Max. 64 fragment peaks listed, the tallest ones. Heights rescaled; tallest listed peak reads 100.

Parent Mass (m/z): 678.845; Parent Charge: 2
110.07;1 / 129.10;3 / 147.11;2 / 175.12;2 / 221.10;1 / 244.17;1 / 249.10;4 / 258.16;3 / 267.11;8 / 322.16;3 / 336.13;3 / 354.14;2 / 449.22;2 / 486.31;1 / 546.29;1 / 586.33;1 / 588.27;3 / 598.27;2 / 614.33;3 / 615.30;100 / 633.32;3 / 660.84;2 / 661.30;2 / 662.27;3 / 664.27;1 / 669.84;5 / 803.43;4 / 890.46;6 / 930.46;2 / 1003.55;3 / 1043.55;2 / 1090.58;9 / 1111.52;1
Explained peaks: 147.11 y1, 546.29 y6, 633.32 y7, 803.43 y9, 890.46 y10, 1003.55 y11, 1090.58 y12, 614.33 y13++, 267.11 b2, 354.14 b3, 1111.52 b12, 129.10 y1-H2O, 249.10 b2-H2O, 336.13 b3-H2O, 449.22 b4-H2O, 669.84 precursor-H2O++, 110.07 immonium H
Proposed peptides:
1. EHSLSGLSGGDAVK [near certain, 99%]
Theoretical neutral mass: 1355.6681 Da; Share of listed intensity explained: 32%; Cleavages seen: 9 of 13; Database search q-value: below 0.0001; Protein: L-serine dehydratase (DEACI_0848, A0A8S0VY86); Organism: Acididesulfobacillus acetoxydans; Observed mass: 1355.675 Da; Residues whose order the peaks leave open: G6-L7, G9-A12

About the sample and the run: The sample was sourced from Acididesulfobacillus acetoxydans. Recorded for this sample: strain: DSM 29876; material: cells; medium: anoxic basal medium with glycerol and yeast extract; time: mid-exponential phase; treatment: sulfate as electron acceptor (20 mM sulfate). The proteins underwent trypsin digestion. Instrument = Orbitrap Exploris 480; fragmentation = HCD.